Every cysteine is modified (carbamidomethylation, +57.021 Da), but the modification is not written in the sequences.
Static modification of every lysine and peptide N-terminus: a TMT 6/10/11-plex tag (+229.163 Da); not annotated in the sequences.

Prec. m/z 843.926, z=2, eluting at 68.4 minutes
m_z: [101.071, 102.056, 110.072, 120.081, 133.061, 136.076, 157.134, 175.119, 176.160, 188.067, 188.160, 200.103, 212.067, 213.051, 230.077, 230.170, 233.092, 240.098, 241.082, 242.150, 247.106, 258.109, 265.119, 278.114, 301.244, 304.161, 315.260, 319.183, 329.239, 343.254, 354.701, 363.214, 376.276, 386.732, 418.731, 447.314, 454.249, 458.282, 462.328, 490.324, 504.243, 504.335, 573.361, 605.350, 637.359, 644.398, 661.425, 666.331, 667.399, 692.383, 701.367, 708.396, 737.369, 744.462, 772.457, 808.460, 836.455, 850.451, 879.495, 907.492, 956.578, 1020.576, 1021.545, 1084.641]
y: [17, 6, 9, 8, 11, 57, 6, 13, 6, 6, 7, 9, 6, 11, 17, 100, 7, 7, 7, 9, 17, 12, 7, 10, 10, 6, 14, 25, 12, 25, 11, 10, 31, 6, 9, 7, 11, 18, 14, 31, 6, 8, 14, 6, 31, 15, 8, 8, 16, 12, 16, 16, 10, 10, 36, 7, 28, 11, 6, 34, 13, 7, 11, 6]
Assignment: LFM(+15.99)AQALQEYNN - 99%
Modified residues: oxidation on M3
Calculated monoisotopic mass: 1685.8286 Da
Share of listed intensity explained: 56%
Backbone bonds with an ion: 9 of 11
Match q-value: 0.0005
Precursor neutral mass: 1685.837 Da
Fragment assignments: 133.061 is y1, 247.106 is y2, 343.254 is b1, 490.324 is b2, 637.359 is b3, 708.396 is b4, 836.455 is b5, 907.492 is b6, 1020.576 is b7, 230.077 is y2-NH3, 573.361 is b3-CH4SO, 644.398 is b4-CH4SO, 772.457 is b5-CH4SO, 956.578 is b7-CH4SO, 1084.641 is b8-CH4SO, 315.260 is a1, 462.328 is a2, 808.460 is a5, 879.495 is a6, 101.071 is imm Q, 102.056 is imm E, 120.081 is imm F, 136.076 is imm Y, 230.170 is tag ion

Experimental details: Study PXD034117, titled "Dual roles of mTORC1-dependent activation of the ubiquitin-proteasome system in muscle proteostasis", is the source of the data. The sample originates from Mus musculus. Sample details: material: skeletal muscle. The digest was prepared with trypsin. Mass spectrometer: Q Exactive HF.